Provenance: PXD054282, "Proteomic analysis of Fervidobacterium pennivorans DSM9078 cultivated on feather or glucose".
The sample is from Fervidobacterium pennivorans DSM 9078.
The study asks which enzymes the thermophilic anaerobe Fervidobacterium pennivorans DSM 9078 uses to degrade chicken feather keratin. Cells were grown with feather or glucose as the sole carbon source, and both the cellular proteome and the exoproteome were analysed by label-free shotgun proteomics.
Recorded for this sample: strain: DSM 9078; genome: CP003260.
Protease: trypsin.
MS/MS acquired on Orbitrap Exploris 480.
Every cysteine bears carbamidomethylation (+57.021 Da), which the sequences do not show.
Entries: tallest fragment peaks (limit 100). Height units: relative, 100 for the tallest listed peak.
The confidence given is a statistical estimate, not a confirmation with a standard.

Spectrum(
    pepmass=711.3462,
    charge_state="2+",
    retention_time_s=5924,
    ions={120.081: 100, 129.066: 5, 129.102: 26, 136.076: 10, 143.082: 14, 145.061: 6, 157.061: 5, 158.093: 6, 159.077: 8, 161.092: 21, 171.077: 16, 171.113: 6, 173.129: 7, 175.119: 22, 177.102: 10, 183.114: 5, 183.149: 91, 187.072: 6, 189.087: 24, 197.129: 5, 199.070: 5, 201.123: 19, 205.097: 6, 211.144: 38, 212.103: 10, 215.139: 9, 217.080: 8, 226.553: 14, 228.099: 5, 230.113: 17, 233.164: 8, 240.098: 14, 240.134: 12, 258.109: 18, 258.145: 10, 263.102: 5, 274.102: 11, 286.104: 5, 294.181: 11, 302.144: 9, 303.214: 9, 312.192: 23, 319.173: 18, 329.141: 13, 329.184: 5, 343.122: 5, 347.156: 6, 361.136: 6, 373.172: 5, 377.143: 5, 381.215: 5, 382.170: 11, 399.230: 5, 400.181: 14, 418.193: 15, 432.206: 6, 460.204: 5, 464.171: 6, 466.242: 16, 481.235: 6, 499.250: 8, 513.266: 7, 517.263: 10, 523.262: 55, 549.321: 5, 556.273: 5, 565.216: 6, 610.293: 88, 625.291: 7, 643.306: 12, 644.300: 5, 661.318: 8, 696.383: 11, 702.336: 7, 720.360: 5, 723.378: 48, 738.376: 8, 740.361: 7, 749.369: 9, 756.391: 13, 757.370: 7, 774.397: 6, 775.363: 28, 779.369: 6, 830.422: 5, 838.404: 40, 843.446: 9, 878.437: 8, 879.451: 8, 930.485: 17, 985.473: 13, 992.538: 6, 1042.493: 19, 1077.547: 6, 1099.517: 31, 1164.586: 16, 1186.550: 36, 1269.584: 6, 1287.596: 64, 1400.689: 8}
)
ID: QESFSFFGFGIR
Assignment confidence: 0.99
Other contenders: -
Mods: none; Formula: C68H92N16O18; Intensity explained: 17%; Source protein: ClpP class periplasmic serine protease (Ferpe_1168, H9UCM2); Neutral mass: 1420.678 Da; Stretches of unproven order: Q1-E2, G8-I11
Peaks accounted for:
ion	m/z
y1	175.12
y5	549.32
y6	696.38
y7	843.45
y8	930.49
y9	1077.55
y10	1164.59
b2	258.11
y1-NH3	158.09
b2-H2O	240.10
a2	230.11
parent-H2O^2	702.34
imm. F	120.08